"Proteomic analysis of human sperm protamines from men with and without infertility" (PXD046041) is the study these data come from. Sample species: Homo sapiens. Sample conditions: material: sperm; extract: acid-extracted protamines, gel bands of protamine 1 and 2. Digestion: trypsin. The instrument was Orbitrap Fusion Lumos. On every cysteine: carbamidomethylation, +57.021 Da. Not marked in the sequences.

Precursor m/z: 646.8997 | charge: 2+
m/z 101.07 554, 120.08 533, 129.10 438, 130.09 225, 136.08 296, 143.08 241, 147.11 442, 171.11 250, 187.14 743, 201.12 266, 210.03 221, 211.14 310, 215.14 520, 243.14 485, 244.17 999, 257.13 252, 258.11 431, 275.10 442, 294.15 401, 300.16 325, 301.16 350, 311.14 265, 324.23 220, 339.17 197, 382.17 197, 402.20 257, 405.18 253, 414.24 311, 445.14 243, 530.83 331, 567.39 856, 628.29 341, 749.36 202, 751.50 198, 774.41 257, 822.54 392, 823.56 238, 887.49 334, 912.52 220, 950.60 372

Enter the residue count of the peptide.
Residue count: 12.

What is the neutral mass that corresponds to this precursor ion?
First m/z − 1.00728, then × 2: 1291.785 Da.

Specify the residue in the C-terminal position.
The residue is lysine (K).

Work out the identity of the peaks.
101.07 (imm(Q)), 129.10 (y1-H2O), 130.09 (y1-NH3), 147.11 (y1), 187.14 (a2), 215.14 (b2), 244.17 (y2), 324.23 (internal IPL), 567.39 (y5), 751.50 (y7), 822.54 (y8), 950.60 (y9)

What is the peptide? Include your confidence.
TLQQAAIPLLPK
How sure: 99%
Close rivals: -

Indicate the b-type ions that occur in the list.
b2.

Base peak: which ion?
The identity of the m/z 244.17 peak is y2: the last 2 residues (PK), charge 1+.

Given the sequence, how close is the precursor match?
The m/z should be 646.9005 in theory, so the error is -1.2 ppm.

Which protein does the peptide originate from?
Neurotrypsin (PRSS12, P56730), residues 780 to 791.